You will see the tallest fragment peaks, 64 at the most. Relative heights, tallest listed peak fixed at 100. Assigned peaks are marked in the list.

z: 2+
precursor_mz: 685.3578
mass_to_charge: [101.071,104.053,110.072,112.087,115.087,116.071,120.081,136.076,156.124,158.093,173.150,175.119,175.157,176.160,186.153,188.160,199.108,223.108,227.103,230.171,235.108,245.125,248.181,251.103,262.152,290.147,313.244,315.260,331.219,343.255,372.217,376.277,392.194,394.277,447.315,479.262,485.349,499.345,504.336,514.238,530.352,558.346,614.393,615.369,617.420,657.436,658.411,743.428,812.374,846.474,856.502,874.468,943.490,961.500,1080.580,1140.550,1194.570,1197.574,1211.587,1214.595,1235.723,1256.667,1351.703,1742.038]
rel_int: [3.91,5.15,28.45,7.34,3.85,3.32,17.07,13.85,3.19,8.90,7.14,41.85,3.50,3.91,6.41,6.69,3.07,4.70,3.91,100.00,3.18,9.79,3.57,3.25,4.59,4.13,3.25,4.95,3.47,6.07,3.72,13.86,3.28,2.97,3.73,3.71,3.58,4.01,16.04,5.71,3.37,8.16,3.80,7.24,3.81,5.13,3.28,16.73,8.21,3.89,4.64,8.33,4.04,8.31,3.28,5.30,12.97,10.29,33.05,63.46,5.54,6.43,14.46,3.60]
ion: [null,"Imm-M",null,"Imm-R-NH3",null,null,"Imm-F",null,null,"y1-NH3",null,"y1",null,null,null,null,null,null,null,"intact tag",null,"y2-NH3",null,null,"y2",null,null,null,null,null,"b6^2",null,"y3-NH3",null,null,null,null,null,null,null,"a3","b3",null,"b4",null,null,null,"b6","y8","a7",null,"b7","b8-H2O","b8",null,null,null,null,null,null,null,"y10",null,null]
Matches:
- [Acetyl]-ASK[TMT6plex]GAGMSFSR, probability 0.99
Modifications: acetylation on the N-terminus and a TMT 6/10/11-plex tag on K3; Formula: C55[13C]4H97N16[15N]O18S; Theoretical neutral mass: 1368.7023 Da; Precursor error: -0.9 ppm; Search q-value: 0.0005; Taxon: Homo sapiens; Observed mass: 1368.701 Da

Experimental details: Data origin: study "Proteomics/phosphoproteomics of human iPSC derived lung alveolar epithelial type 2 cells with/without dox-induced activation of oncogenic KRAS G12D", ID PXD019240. Source species: Homo sapiens. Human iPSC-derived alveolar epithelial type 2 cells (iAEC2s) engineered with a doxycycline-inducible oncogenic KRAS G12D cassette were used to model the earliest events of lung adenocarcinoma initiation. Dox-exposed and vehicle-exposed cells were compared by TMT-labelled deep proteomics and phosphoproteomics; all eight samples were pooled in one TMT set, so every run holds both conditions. The sample: strain: iPSC line with NKX2-1 GFP and SFTPC tdTomato reporters; material: iPSC-derived alveolar epithelial type 2 cells; genotype: doxycycline-inducible KRAS G12D in AAVS1; extract: whole proteome; tmt mix: doxycycline vs vehicle. Proteolysis: trypsin. Spectra from Q Exactive HF-X. Where isotope peaks gave a fragment's charge, it was converted to its singly charged m/z.